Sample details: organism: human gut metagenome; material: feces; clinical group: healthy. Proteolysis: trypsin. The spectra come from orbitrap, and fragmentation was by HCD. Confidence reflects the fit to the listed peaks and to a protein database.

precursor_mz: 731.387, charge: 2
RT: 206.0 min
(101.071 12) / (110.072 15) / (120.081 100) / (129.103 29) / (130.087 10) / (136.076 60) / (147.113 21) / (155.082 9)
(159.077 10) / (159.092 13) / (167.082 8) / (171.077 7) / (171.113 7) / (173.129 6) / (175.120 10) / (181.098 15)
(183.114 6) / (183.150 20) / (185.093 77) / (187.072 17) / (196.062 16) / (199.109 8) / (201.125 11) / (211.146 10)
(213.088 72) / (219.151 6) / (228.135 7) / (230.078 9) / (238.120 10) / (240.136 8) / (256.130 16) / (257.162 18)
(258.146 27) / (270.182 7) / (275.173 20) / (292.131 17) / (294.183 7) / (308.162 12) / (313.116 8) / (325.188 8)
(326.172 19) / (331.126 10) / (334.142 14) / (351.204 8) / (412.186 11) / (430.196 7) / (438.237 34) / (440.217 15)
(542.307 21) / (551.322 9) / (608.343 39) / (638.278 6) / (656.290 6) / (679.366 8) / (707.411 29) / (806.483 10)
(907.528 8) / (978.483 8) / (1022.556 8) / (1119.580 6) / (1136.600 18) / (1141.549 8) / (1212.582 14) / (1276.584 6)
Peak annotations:
| m/z | ion |
|---|---|
| 147.113 | y1 |
| 275.173 | y2 |
| 438.237 | y3 |
| 551.322 | y4 |
| 608.343 | y5 |
| 707.411 | y6 |
| 806.483 | y7 |
| 907.528 | y8 |
| 1022.556 | y9 |
| 1136.600 | y10 |
| 213.088 | b2 |
| 326.172 | b3 |
| 440.217 | b4 |
| 656.290 | b6 |
| 129.103 | y1-H2O |
| 130.087 | y1-NH3 |
| 257.162 | y2-H2O |
| 258.146 | y2-NH3 |
| 1119.580 | y10-NH3 |
| 308.162 | b3-H2O |
| 638.278 | b6-H2O |
| 185.093 | a2 |
| 171.113 | internal GL |
| 173.129 | internal TV-CO |
| 183.114 | internal TV-H2O |
| 183.150 | internal PL-CO |
| 201.125 | internal TV |
| 211.146 | internal PL |
| 228.135 | internal LN |
| 230.078 | internal ND |
| 270.182 | internal VGL |
| 292.131 | internal YQ |
| 313.116 | internal NDT-H2O |
| 325.188 | internal PLN |
| 331.126 | internal NDT |
| 430.196 | internal NDTV |
| 101.071 | imm. Q |
| 136.076 | imm. Y |
Top candidate: DPLNDTVVGLYQK
Conf.: very strong
Mods: none; Theoretical neutral mass: 1460.7511 Da; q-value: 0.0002; Precursor neutral mass: 1460.759 Da